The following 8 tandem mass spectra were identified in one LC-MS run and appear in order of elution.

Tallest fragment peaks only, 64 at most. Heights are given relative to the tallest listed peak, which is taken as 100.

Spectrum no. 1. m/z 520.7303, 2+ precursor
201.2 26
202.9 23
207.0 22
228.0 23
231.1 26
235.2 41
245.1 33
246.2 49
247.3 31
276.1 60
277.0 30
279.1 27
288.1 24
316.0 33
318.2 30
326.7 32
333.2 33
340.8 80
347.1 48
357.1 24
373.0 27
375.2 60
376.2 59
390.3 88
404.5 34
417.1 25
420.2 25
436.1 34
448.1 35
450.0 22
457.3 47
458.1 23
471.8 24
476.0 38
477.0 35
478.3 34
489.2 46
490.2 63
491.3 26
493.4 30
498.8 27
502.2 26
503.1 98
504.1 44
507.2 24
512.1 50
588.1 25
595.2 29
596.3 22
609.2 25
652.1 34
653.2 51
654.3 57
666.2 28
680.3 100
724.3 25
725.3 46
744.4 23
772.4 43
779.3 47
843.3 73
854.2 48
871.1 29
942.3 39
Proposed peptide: AESSC(cam)MISR, 90%
Mods: carbamidomethylation on C5; Calculated mass: 1039.4427 Da; Backbone bonds with an ion: 3 of 8; Organism: Bacillus subtilis; Neutral mass: 1039.446 Da; Residues whose order the peaks leave open: A1-E2, S4-I7, S8-R9
Peak labels:
m/z 201.2: b2
m/z 288.1: b3
m/z 779.3: b7
m/z 507.2: a5
m/z 357.1: b4-H2O or y3-H2O
m/z 375.2: y3 or b4
m/z 666.2: b6 or y5
m/z 512.1: prec-H2O(2+)

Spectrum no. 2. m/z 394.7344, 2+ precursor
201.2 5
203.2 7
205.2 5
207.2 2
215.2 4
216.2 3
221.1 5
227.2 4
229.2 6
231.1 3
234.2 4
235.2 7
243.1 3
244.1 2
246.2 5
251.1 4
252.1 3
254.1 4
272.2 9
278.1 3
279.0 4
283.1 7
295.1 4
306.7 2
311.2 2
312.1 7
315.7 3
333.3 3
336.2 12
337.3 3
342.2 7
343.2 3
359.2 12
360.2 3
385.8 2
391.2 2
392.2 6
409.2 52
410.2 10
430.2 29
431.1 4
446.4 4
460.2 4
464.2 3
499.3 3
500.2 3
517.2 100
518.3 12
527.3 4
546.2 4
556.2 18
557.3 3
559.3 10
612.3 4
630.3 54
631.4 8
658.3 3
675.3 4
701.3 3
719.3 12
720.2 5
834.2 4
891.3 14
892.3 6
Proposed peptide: SALSALAR, 99%
Mods: none; Calculated mass: 787.4552 Da; Backbone bonds with an ion: 4 of 7; Organism: Bacillus subtilis; Neutral mass: 787.454 Da; Residues whose order the peaks leave open: S4-L6, A7-R8
Peak labels:
m/z 246.2: y2
m/z 517.2: y5
m/z 630.3: y6
m/z 701.3: y7
m/z 272.2: b3
m/z 499.3: y5-H2O
m/z 612.3: y6-H2O
m/z 254.1: b3-H2O
m/z 359.2: y3 or b4
m/z 430.2: y4 or b5
m/z 518.3: y5 isotope
m/z 631.4: y6 isotope

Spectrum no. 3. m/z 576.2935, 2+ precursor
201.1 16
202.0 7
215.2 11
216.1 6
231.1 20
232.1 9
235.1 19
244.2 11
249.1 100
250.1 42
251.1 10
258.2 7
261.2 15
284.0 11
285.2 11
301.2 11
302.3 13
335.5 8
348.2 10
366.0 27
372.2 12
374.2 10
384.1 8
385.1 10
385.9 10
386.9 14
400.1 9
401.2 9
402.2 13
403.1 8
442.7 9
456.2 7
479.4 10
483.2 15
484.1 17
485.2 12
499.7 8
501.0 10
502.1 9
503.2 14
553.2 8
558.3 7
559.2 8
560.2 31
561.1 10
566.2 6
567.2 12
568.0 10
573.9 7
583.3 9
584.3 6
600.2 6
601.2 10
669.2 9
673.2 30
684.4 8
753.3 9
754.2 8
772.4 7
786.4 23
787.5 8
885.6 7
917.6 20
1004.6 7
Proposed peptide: M(ox)SMLIGELNK, 98%
Mods: oxidation on M1; Calculated mass: 1150.5726 Da; Backbone bonds with an ion: 8 of 9; Organism: Bacillus subtilis; Neutral mass: 1150.572 Da; Residues whose order the peaks leave open: N9-K10
Peak labels:
m/z 261.2: y2
m/z 374.2: y3
m/z 503.2: y4
m/z 560.2: y5
m/z 673.2: y6
m/z 786.4: y7
m/z 917.6: y8
m/z 1004.6: y9
m/z 235.1: b2
m/z 366.0: b3
m/z 479.4: b4
m/z 348.2: b3-H2O
m/z 567.2: prec-H2O(2+)
m/z 561.1: y5 isotope
m/z 787.5: y7 isotope

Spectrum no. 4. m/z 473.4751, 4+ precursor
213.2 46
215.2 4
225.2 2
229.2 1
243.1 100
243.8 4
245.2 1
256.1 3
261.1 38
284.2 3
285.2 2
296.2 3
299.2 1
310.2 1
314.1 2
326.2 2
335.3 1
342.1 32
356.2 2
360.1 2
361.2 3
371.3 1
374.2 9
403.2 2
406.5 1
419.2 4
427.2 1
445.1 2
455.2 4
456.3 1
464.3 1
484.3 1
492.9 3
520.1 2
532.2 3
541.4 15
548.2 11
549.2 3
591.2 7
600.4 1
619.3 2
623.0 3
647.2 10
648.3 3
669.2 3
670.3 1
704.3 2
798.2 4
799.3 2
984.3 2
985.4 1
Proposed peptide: RFDEVYPWEHELDR, 90%
Mods: none; Calculated mass: 1889.8697 Da; Backbone bonds with an ion: 8 of 13; Organism: Bacillus subtilis; Neutral mass: 1889.871 Da; Residues whose order the peaks leave open: R1-D3, E11-R14
Peak labels:
m/z 532.2: y4
m/z 669.2: y5
m/z 798.2: y6
m/z 984.3: y7
m/z 492.9: y7(2+)
m/z 541.4: y8(2+)
m/z 419.2: b3
m/z 548.2: b4
m/z 647.2: b5
m/z 619.3: a5
m/z 549.2: b4 isotope
m/z 648.3: b5 isotope
m/z 670.3: y5 isotope
m/z 799.3: y6 isotope
m/z 985.4: y7 isotope

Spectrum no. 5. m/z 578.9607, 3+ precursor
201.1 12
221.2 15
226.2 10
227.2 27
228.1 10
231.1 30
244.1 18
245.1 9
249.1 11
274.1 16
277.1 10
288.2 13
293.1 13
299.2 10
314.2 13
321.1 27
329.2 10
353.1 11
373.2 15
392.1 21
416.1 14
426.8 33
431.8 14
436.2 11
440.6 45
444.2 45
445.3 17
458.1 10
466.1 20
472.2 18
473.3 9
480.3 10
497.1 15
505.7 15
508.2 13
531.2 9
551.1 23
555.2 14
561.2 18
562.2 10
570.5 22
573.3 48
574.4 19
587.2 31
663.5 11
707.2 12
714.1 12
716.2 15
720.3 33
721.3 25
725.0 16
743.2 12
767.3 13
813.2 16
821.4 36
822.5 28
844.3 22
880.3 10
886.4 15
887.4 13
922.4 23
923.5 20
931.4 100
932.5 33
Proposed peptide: AINEDGNVTTFEAVVR, 99%
Mods: none; Calculated mass: 1733.8584 Da; Backbone bonds with an ion: 8 of 15; Organism: Bacillus subtilis; Neutral mass: 1733.860 Da; Residues whose order the peaks leave open: A1-N3, E4-V8, V15-R16
Peak labels:
m/z 274.1: y2
m/z 373.2: y3
m/z 444.2: y4
m/z 573.3: y5
m/z 720.3: y6
m/z 821.4: y7
m/z 922.4: y8
m/z 299.2: b3
m/z 508.2: b10(2+)
m/z 555.2: y5-H2O
m/z 445.3: y4 isotope
m/z 574.4: y5 isotope

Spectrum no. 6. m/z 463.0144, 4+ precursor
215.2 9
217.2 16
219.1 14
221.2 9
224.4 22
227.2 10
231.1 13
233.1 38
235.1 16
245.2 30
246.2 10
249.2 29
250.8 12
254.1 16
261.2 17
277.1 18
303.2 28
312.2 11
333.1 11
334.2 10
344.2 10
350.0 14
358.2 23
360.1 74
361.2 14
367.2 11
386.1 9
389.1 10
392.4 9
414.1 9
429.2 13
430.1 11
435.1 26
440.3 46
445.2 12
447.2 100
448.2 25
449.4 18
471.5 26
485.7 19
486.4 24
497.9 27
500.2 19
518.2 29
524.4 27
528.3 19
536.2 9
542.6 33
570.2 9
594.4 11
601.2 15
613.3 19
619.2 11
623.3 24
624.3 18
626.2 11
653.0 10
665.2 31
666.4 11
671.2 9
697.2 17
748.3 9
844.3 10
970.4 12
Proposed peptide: AKADKVPFIIFTASGGAR, 99%
Mods: none; Calculated mass: 1848.0258 Da; Backbone bonds with an ion: 10 of 17; Organism: Bacillus subtilis; Neutral mass: 1848.028 Da; Residues whose order the peaks leave open: A1-D4, K5-V6, F8-I9, G16-R18
Peak labels:
m/z 303.2: y3
m/z 360.1: y4
m/z 447.2: y5
m/z 518.2: y6
m/z 619.2: y7
m/z 440.3: y9(2+)
m/z 570.2: y11(2+)
m/z 386.1: b4
m/z 613.3: b6
m/z 485.7: b9(2+)
m/z 542.6: b10(2+)
m/z 666.4: b12(2+)
m/z 500.2: y6-H2O
m/z 748.3: y8-H2O
m/z 254.1: b3-NH3
m/z 358.2: a4
m/z 429.2: y5-H2O or b8(2+)
m/z 361.2: y4 isotope
m/z 448.2: y5 isotope

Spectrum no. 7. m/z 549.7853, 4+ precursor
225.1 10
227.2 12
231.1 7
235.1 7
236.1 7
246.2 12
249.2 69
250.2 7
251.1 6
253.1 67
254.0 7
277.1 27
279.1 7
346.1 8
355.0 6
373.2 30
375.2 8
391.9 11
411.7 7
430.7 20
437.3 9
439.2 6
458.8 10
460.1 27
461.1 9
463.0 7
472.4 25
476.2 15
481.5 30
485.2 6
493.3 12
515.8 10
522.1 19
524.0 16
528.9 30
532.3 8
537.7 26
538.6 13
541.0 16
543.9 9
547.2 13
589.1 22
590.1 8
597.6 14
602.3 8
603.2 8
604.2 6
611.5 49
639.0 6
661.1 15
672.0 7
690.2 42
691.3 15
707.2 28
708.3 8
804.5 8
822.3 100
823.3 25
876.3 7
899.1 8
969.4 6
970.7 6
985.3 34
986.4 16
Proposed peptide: DHPLFIHTIFVWTESPEK, 99%
Mods: none; Calculated mass: 2195.1051 Da; Backbone bonds with an ion: 11 of 17; Organism: Bacillus subtilis; Neutral mass: 2195.112 Da; Residues whose order the peaks leave open: D1-H2, P3-L4, F5-H7, P16-K18
Peak labels:
m/z 373.2: y3
m/z 460.1: y4
m/z 589.1: y5
m/z 690.2: y6
m/z 876.3: y7
m/z 253.1: b2
m/z 463.0: b4
m/z 430.7: b7(2+)
m/z 481.5: b8(2+)
m/z 537.7: b9(2+)
m/z 611.5: b10(2+)
m/z 661.1: b11(2+)
m/z 804.5: b13(2+)
m/z 355.0: y3-H2O
m/z 235.1: b2-H2O
m/z 528.9: b9-H2O(2+)
m/z 602.3: b10-H2O(2+)
m/z 461.1: y4 isotope
m/z 590.1: y5 isotope
m/z 691.3: y6 isotope

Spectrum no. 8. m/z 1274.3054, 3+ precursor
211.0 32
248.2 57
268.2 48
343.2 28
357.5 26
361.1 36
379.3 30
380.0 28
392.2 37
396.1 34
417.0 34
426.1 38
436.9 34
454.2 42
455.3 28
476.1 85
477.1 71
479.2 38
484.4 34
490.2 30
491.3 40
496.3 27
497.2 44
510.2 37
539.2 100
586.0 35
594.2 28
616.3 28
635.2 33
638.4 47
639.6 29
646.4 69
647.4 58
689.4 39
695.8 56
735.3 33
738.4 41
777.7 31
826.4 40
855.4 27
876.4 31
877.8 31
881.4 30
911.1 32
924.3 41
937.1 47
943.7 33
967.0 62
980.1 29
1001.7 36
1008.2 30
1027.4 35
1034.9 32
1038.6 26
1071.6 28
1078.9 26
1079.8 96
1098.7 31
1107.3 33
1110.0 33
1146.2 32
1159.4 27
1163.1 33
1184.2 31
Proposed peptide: FDYIVIESTGISEPIPVAQTFSYIDEEMGIDLTK, 90%
Mods: none; Calculated mass: 3819.8692 Da; Backbone bonds with an ion: 9 of 33; Organism: Bacillus subtilis; Neutral mass: 3819.894 Da; Residues whose order the peaks leave open: F1-Y3, I6-E13, P14-I15, P16-M28, G29-I30, T33-K34
Peak labels:
m/z 248.2: y2
m/z 361.1: y3
m/z 476.1: y4
m/z 646.4: y6
m/z 1078.9: y19(2+)
m/z 1184.2: y21(2+)
m/z 426.1: b3
m/z 539.2: b4
m/z 638.4: b5
m/z 343.2: y3-H2O

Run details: Sample: Bacillus subtilis subsp. subtilis NCIB 3610 = ATCC 6051 = DSM 10. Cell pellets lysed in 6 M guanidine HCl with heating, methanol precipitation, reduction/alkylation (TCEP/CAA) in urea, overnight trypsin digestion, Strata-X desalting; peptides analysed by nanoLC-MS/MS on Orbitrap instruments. Conditions of this sample: strain: NCIB 3610; material: pellicle biofilm cells; time: 28 h. Proteolysis: trypsin. Fragmentation was done with HCD. MS2 resolution: low (0.5 m/z tolerance).